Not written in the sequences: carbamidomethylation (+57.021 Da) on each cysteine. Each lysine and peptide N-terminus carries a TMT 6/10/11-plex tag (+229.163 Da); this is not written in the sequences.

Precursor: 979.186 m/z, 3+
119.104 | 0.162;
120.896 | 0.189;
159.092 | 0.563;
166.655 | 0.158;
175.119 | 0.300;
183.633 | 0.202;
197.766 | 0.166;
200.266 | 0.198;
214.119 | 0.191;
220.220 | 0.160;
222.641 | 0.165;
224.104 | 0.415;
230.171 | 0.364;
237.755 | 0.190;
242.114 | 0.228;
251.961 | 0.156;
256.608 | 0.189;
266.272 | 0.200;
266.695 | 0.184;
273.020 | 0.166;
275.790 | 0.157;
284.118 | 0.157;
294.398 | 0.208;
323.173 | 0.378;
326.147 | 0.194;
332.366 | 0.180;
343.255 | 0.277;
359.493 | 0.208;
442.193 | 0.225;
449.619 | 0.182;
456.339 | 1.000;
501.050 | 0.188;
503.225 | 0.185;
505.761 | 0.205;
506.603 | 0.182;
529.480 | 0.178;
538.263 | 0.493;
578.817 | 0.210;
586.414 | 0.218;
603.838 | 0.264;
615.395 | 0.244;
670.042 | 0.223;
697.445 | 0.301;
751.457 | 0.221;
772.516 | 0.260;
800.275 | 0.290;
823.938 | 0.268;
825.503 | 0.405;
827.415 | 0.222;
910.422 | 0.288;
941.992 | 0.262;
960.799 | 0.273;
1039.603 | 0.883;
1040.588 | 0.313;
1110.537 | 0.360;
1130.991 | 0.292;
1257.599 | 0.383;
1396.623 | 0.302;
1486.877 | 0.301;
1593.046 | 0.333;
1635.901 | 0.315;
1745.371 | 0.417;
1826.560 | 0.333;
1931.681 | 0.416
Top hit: LLPGSQVDPGSVLWFSIGSIDSFER - 0.90
Elemental formula: C132[13C]4H208N31[15N]O40
Monoisotopic mass: 2934.5330 Da
Backbone bonds with an ion: 10 of 24
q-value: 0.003
Stretches of unproven order: P3-S5, V7-D8, P9-W14, S16-I17, G18-D21, S22-E24
Fragment matches: 175.12 = y(1), 538.26 = y(4), 910.42 = y(8), 1110.54 = y(10), 1257.60 = y(11), 343.26 = b(1), 456.34 = b(2), 697.45 = b(5), 825.50 = b(6), 1039.60 = b(8), 224.10 = internal PGS-18, 242.11 = internal PGS, 159.09 = immonium W, 230.17 = intact tag

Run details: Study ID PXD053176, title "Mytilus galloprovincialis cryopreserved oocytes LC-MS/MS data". The sample was taken from Mytilus galloprovincialis. The proteins were cleaved with trypsin. MS/MS acquired on LTQ Orbitrap Elite.